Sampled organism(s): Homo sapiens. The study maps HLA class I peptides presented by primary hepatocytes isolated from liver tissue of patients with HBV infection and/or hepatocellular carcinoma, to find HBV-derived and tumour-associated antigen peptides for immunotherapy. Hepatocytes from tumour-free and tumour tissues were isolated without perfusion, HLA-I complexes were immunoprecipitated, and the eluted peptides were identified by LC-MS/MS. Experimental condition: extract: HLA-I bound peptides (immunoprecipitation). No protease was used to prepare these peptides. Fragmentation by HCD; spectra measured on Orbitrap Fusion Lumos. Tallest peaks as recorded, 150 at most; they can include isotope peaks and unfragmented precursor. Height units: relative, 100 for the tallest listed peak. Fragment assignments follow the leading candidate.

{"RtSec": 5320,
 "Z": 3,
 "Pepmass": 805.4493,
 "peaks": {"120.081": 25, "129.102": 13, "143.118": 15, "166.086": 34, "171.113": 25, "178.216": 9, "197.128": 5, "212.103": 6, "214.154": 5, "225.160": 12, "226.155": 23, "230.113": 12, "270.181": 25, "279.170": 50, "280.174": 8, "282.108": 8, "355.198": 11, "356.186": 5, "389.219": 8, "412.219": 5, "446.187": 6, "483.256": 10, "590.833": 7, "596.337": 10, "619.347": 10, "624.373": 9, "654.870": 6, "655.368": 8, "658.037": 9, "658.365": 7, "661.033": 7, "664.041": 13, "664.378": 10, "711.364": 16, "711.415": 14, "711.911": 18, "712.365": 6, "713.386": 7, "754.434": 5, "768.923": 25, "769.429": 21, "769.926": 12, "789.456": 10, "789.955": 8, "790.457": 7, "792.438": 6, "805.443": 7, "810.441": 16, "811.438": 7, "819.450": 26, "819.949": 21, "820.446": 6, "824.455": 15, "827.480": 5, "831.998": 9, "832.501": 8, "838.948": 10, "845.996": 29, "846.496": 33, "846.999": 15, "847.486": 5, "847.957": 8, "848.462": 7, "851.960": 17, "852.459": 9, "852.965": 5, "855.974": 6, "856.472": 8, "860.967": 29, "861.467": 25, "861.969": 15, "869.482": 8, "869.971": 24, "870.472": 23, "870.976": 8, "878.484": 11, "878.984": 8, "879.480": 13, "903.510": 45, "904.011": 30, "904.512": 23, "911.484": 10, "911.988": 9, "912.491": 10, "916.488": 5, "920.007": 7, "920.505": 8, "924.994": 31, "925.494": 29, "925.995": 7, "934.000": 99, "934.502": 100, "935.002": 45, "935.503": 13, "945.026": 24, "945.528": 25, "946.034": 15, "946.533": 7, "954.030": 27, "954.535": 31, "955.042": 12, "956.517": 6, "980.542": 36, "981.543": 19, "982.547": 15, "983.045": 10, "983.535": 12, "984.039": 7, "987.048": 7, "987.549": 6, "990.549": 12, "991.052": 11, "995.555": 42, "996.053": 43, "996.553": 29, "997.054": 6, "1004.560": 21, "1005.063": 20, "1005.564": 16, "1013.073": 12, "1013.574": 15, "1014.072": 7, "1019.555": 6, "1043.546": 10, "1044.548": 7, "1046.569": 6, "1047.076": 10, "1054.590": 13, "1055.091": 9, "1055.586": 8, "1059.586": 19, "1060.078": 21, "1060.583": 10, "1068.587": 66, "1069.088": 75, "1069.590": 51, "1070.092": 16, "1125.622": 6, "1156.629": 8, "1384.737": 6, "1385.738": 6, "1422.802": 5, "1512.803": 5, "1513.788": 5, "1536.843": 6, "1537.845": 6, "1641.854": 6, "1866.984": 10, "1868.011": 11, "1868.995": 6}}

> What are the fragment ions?
  120.081 imm(F)
  143.118 a2
  166.086 y1
  171.113 b2
  270.181 b3
  279.170 y2
  280.174 y2 13C
  355.198 PKE internal
  389.219 y3-H2O
  412.219 PKEG internal
  446.187 DTTQ internal
  483.256 PKEGA internal
  590.833 b12^2
  596.337 PKEGAL internal
  619.347 b13^2
  624.373 b6
  789.456 b16^2
  789.955 b16^2 13C
  790.457 b16^2 13C2
  805.443 parent^3
  845.996 b17^2
  846.496 b17^2 13C
  846.999 b17^2 13C2
  903.510 b18^2
  904.011 b18^2 13C
  904.512 b18^2 13C2
  945.026 b19-H2O^2
  945.528 b19-H2O^2 13C
  946.034 b19-H2O^2 13C2
  946.533 b19-H2O^2 13C3
  954.030 b19^2
  954.535 b19^2 13C
  955.042 b19^2 13C2
  980.542 b10
  981.543 b10 13C
  982.547 b10 13C2
  995.555 b20-H2O^2
  996.053 b20-H2O^2 13C
  996.553 b20-H2O^2 13C2
  997.054 b20-H2O^2 13C3
  1004.560 b20^2
  1005.063 b20^2 13C
  1005.564 b20^2 13C2
  1046.569 y9-H2O
  1059.586 b21-H2O^2
  1060.078 b21-H2O^2 13C
  1060.583 b21-H2O^2 13C2
  1068.587 b21^2
  1069.088 b21^2 13C
  1069.590 b21^2 13C2
  1070.092 b21^2 13C3

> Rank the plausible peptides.
1. GLVPKEGALDLSGLRAIDTTQLF - very high, 99%

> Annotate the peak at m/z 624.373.
At m/z 624.373: b6, corresponding to the first 6 residues (GLVPKE), charge 1+.

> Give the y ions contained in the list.
y1 and y2.

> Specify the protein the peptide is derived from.
Phosphoenolpyruvate carboxykinase [GTP], mitochondrial (PCK2, Q16822), residues 574 to 596.

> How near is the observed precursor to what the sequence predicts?
The calculated m/z is 805.4478, so the error is +1.8 ppm.